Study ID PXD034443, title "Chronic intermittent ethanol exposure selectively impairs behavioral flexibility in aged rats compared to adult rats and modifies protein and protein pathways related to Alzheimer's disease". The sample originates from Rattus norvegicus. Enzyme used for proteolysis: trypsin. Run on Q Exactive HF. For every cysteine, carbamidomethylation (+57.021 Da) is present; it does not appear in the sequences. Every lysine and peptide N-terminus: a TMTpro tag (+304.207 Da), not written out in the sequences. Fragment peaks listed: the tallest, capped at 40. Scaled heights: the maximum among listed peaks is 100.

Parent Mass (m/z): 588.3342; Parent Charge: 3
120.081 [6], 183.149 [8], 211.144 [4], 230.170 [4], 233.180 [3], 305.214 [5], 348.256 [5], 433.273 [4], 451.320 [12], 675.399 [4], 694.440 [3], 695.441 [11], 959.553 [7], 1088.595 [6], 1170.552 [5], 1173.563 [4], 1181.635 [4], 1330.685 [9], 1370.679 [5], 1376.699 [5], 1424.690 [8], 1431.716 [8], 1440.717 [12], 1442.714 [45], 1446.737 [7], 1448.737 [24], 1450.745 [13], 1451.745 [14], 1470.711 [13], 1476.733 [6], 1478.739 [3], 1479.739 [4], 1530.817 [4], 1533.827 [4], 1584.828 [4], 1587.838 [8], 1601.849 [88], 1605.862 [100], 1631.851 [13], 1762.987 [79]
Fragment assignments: 451.32: y1, 1088.60: y6, 433.27: b1, 675.40: b3, 1181.64: b7, 1762.99: prec, 305.21: tag ion
Candidate sequences:
1. QLEEILEMK + a sodium ion in place of a proton (+21.982 Da) (site open) [unlikely, 25%]